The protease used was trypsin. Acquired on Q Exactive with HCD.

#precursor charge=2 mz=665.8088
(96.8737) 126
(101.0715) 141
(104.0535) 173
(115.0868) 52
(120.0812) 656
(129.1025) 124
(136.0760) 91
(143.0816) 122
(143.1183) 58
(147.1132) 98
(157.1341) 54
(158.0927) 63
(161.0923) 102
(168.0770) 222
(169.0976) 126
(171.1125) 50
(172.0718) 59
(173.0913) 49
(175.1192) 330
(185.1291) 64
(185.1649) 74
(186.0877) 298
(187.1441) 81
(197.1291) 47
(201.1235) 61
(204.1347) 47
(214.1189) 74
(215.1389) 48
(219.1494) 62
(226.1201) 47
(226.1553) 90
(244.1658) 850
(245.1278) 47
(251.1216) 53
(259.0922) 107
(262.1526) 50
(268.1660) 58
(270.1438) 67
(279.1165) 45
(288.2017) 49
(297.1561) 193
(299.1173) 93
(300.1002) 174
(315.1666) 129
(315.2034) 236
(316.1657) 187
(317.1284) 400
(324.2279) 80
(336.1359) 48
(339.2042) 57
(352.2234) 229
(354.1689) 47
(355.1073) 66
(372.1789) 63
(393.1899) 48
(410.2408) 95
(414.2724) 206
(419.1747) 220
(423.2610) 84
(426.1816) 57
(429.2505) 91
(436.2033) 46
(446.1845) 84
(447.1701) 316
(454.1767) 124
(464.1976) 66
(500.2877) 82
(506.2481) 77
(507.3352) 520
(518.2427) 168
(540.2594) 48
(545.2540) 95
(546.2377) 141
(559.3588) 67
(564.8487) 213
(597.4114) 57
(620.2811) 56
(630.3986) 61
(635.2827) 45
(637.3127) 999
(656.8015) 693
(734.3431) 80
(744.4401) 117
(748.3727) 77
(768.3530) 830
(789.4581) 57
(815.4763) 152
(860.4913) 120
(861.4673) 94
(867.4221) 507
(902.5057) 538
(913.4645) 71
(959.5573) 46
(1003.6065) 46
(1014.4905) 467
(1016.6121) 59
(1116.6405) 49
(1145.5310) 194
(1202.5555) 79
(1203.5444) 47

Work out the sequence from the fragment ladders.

The precursor at m/z 665.8088 with charge 2+ has a neutral mass of 1329.603 Da.

y ladder, starting at 19.018 for water plus a proton, read from the C-terminus:
y1 175.1192: +156.1014 = R
y2 262.1526: +87.0334 = S
y3 393.1899: +131.0373 = M
y4 540.2594: +147.0695 = F
y5 637.3127: +97.0533 = P
y6 768.3530: +131.0403 = M
y7 867.4221: +99.0691 = V
y8 1014.4905: +147.0684 = F
y9 1145.5310: +131.0405 = M
y10 1202.5555: +57.0245 = G
Mass difference, last y ion to MH+: 128.05 = Q

b ions in order from the N-terminus, measured from a proton (1.007):
b2 186.0877: +185.0804 = a gap (could be A + N, or G + Q, in either order)
b3 317.1284: +131.0407 = M
b4 464.1976: +147.0692 = F

The peptide QGMFVMPFMSR is the match, with a theoretical mass of 1329.603 Da.

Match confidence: very high, 99%
What each peak is:
  101.0715 a1+
  104.0535 immonium M
  120.0812 immonium F
  158.0927 a2+
  168.0770 b2-H2O+
  175.1192 y1+
  186.0877 b2+
  245.1278 y2-NH3+
  251.1216 int(MF-CO)
  262.1526 y2+
  279.1165 int(MF)
  299.1173 b3-H2O+
  300.1002 b3-NH3+
  317.1284 b3+
  336.1359 int(GMF)
  393.1899 y3+
  436.2033 a4+
  446.1845 b4-H2O+
  447.1701 b4-NH3+
  464.1976 b4+
  540.2594 y4+
  545.2540 b5-H2O+
  546.2377 b5-NH3+
  620.2811 y5-NH3+
  637.3127 y5+
  656.8015 precursor-H2O++
  768.3530 y6+
  867.4221 y7+
  1014.4905 y8+
  1145.5310 y9+
  1202.5555 y10+